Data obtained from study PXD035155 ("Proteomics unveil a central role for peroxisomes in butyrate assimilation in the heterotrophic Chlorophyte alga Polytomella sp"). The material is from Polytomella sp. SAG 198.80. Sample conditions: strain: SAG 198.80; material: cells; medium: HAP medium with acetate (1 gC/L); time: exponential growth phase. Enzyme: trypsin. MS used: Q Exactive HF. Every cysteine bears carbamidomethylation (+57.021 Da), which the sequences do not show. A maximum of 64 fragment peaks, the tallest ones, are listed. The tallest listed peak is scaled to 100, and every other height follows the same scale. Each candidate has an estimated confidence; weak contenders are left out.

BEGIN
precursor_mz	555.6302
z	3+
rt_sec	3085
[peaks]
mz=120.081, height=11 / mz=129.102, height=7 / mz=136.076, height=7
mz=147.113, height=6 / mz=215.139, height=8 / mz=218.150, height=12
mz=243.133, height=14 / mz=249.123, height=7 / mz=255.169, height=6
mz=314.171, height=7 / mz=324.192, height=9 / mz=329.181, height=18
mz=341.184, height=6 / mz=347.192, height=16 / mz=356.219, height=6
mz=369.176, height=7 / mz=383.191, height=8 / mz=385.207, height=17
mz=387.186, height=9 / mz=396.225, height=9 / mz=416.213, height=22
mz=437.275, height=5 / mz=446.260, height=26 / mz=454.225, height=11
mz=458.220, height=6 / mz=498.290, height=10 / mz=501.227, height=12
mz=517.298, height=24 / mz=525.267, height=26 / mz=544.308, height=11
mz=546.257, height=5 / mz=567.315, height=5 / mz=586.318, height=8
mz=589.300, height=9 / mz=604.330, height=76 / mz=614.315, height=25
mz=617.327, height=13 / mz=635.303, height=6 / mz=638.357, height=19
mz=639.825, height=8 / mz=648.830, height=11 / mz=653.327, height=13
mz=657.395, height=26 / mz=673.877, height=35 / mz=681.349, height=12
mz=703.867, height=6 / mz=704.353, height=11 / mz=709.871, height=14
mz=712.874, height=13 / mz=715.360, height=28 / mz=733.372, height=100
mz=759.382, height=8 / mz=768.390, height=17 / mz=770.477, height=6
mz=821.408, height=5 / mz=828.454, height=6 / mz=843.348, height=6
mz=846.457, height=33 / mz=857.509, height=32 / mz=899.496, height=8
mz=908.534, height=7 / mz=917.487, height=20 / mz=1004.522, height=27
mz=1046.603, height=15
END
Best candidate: AAIELYSALESAVEAK, very high, 99%
PTMs: none | Formula: C74H121N17O26 | Monoisotopic mass: 1663.8669 Da | Precursor mass error: +1.1 ppm | Explained intensity: 49% | Backbone bonds with an ion: 12 of 15
Explained peaks:
- y1, 147.113
- y2, 218.150
- y3, 347.192
- y4, 446.260
- y5, 517.298
- y6, 604.330
- y7, 733.372
- y8, 846.457
- y9, 917.487
- y10, 1004.522
- b4, 385.207
- b5, 498.290
- y1-H2O, 129.102
- y3-H2O, 329.181
- y6-H2O, 586.318
- y7-H2O, 715.360
- IE-CO internal, 215.139
- IE internal, 243.133
- AIE internal, 314.171
- IEL internal, 356.219
- ESAV internal, 387.186
- imm(Y), 136.076